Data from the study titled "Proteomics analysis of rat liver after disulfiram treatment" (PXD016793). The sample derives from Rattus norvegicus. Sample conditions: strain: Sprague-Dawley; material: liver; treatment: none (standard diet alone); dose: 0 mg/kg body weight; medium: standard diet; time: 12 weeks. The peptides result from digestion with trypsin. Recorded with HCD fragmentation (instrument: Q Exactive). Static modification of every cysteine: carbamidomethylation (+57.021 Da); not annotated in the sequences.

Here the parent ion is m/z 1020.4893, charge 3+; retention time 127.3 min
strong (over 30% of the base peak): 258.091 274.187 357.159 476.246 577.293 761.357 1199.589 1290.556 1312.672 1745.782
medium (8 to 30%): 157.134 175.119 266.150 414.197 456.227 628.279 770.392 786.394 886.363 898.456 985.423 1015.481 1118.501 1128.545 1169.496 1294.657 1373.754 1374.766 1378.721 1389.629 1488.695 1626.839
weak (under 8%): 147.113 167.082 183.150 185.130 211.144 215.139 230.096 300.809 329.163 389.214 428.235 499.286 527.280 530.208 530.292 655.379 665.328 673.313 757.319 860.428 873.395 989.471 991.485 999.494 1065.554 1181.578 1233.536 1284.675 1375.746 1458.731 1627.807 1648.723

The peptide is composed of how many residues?
The peptide has 27 residues.

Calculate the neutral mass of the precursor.
3058.446 Da; that is (m/z − 1.00728) times 3.

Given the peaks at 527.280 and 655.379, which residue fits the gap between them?
The gap equals 128.099 and corresponds to lysine (K), which has a residue mass of 128.095.

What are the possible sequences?
ALNDLKDQTEAIPCVVGDEEVWTSDVR (firm)

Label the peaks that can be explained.
157.134 [a2+], 175.119 [y1+], 183.150 [int IP-CO], 185.130 [b2+], 211.144 [int IP], 230.096 [int PC-CO], 258.091 [int PC], 274.187 [y2+], 357.159 [int PCV], 389.214 [y3+], 414.197 [b4+], 456.227 [int PCVV], 476.246 [y4+], 499.286 [a5+], 527.280 [b5+], 577.293 [y5+], 628.279 [int PCVVGD], 655.379 [b6+], 770.392 [b7+], 898.456 [b8+], 991.485 [y8+], 999.494 [b9+], 1128.545 [b10+], 1181.578 [b11-H2O+], 1199.589 [b11+], 1284.675 [a12+], 1294.657 [b12-H2O+], 1312.672 [b12+]